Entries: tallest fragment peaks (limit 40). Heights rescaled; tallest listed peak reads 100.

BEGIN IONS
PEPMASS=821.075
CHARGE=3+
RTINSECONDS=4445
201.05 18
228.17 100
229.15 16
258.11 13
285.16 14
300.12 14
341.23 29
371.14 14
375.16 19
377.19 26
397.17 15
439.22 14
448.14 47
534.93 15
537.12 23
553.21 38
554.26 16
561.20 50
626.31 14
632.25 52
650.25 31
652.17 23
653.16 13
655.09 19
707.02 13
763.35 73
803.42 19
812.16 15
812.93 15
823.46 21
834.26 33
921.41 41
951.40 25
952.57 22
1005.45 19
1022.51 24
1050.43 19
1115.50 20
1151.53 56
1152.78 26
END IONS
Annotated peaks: 439.22 is y3, 553.21 is y4, 652.17 is y5, 951.40 is y8, 1022.51 is y9, 375.16 is b4, 1005.45 is b9, 626.31 is b11(2+), 655.09 is b12(2+), 258.11 is y2-18, 300.12 is b3-18, 554.26 is y4 isotope, 653.16 is y5 isotope
Proposed peptide: AVFGC[+57.0215]TLQQVFGMAEGLVNYTR
P(correct): 90%
Molecular formula: C109H169N29O32S2; Monoisotopic mass: 2460.1930 Da; Matched intensity: 23%; Backbone bonds with an ion: 9 of 21; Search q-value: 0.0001; Protein: 2,3-dihydroxybenzoate-AMP ligase (dhbE, P40871); Position in protein: 320-341; Order taken from the database: A1-G4, C5-Q9, V10-F11, E15-L17, Y20-R22

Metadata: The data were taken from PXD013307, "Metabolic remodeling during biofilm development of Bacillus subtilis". The sample material stems from Bacillus subtilis subsp. subtilis NCIB 3610 = ATCC 6051 = DSM 10. Experimental condition: strain: NCIB 3610; material: pellicle biofilm cells; time: 28 h. The digestion used trypsin. The peptide ions were fragmented by HCD. Fragment masses are of low resolution, good to about 0.5 m/z.